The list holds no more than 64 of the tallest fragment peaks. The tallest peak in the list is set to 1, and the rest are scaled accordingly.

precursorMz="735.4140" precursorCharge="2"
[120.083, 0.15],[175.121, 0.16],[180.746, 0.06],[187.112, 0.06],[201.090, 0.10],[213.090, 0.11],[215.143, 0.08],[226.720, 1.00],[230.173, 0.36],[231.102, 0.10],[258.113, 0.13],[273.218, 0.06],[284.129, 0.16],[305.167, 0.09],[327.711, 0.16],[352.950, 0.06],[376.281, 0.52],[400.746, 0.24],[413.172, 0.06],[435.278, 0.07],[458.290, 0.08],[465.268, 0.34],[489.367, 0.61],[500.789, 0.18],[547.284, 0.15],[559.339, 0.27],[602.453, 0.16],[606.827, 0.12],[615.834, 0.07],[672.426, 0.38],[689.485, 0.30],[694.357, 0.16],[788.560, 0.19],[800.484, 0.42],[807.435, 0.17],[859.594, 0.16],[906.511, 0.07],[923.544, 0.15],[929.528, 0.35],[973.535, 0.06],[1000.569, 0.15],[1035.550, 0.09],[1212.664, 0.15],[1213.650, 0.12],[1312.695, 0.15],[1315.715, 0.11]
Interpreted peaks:
175.121,y1
435.278,y3
923.544,y7
547.284,b3
694.357,b4
807.435,b5
906.511,b6
1035.550,b7
305.167,y2-NH3
273.218,a1
120.083,F immonium
230.173,intact tag
Candidate: (tmt)-AMDFLVELFR, highly likely
Mods: a TMT 6/10/11-plex tag on the N-terminus
Elemental formula: C66[13C]4H109N14[15N]O17S
Calculated monoisotopic mass: 1468.7951 Da
Backbone bonds with an ion: 6 of 9
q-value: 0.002
Source protein: Glycolipid transfer protein 1 (GLTP1, O22797)
Species: Arabidopsis thaliana
Measured neutral mass: 1468.813 Da
Further peaks fit a co-eluting peptide: (tmt)-DITLQEAETIAVSILK(tmt) (3+), giving y1 376.281, b2 458.290, y2 489.367, b3 559.339, y3 602.453, b4 672.426, y4 689.485, y5 788.560, b5 800.484, y6 859.594, b6 929.528, b7 1000.569

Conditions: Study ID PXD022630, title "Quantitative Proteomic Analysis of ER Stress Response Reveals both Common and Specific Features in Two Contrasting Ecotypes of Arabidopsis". Source species: Arabidopsis thaliana. Conditions of this sample: material: whole seedlings. Proteins were proteolysed with trypsin. Precursors were fragmented using HCD; instrument: Q Exactive.